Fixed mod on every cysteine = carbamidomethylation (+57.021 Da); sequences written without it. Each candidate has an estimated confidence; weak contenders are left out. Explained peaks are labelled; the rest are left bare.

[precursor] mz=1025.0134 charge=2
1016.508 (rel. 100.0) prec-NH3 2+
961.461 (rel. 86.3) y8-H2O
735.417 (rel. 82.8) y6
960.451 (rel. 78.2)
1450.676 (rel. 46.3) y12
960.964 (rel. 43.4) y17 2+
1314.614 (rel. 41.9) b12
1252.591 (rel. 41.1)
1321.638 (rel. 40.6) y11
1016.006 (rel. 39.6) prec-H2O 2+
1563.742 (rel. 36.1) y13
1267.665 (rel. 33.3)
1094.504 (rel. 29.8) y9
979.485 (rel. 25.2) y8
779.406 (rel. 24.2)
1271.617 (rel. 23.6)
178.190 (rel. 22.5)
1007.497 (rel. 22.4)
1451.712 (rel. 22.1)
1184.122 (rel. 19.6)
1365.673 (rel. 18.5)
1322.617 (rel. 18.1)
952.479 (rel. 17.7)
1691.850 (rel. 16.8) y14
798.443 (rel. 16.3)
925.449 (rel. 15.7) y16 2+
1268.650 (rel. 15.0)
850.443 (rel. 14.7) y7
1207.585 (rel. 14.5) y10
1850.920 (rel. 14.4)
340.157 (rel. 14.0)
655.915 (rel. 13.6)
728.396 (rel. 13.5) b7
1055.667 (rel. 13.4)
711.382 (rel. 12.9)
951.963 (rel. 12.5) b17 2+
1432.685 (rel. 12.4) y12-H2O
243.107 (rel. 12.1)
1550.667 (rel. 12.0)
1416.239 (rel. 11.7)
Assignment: KAGTQIENIDEDFRDGLK [99%]
Elemental formula: C87H141N25O32; Calculated monoisotopic mass: 2048.0174 Da; Error: -2.5 ppm; Explained intensity: 58%; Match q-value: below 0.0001; Protein match: Alpha-actinin-4 (ACTN4, O43707); Species: Homo sapiens; Neutral mass: 2048.012 Da; Residues the ladder does not order: G3-T4, F13-L17
Probably co-isolated: KGSPVSEIGWETPPPESPR (2+, m/z 1025.51): 779.406 y7 | 1252.591 y11 | 1271.617 b12 | 1365.673 y12

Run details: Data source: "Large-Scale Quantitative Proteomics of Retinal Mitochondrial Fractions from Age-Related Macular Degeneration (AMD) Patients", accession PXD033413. Sample source (organism): Homo sapiens. Sample details: material: retinal pigment epithelium, organelle-enriched fraction; clinical group: early AMD (Minnesota Grading System stage 2). Digestion: trypsin. Instrument of acquisition: Orbitrap Fusion Lumos.